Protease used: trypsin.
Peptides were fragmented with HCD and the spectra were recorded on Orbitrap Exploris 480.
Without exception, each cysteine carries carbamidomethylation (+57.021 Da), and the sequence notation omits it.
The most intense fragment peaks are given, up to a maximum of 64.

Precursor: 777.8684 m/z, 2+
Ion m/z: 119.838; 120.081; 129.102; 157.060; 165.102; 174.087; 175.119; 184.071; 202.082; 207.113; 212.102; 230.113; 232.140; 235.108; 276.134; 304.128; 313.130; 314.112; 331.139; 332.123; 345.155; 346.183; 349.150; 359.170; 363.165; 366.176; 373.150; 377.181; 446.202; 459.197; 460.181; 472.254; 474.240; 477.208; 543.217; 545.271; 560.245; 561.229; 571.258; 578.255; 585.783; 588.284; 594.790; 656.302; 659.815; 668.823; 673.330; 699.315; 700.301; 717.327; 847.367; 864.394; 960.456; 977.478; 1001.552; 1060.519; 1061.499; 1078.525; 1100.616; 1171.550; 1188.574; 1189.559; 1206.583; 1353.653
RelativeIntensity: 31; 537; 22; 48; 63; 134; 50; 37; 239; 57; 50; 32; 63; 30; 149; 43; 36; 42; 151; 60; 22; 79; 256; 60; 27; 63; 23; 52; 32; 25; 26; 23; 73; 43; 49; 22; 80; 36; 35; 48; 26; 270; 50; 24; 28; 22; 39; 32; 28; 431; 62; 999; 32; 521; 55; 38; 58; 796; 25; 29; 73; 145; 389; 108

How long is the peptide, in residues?
13 residues long.

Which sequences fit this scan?
NSFQTLFENQNGR 99%

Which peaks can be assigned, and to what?
y1 175.119 | y2 232.140 | y3 346.183 | y4 474.240 | y5 588.284 | y6 717.327 | y6++ 359.170 | y7 864.394 | y8 977.478 | y9 1078.525 | y10 1206.583 | y11 1353.653 | b2 202.082 | b3 349.150 | b4 477.208 | b5 578.255 | y5-NH3 571.258 | y6-H2O 699.315 | y6-NH3 700.301 | y7-NH3 847.367 | y8-NH3 960.456 | y9-H2O 1060.519 | y9-NH3 1061.499 | y10-H2O 1188.574 | y10-NH3 1189.559 | y10-H2O++ 594.790 | b2-H2O 184.071 | b3-H2O 331.139 | b3-NH3 332.123 | b4-H2O 459.197 | b4-NH3 460.181 | b5-H2O 560.245 | b5-NH3 561.229 | b6-H2O 673.330 | a2 174.087 | internal SF-CO 207.113 | internal QT-H2O 212.102 | internal QT 230.113 | internal SF 235.108 | internal FQ 276.134 | internal SFQ-H2O 345.155 | internal SFQ 363.165 | internal FQT 377.181 | imm(F) 120.081

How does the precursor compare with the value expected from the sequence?
Error 0.0 ppm vs. calculated m/z 777.8684.

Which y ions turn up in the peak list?
y1, y2, y3, y4, y5, y6, y7, y8, y9, y10 and y11.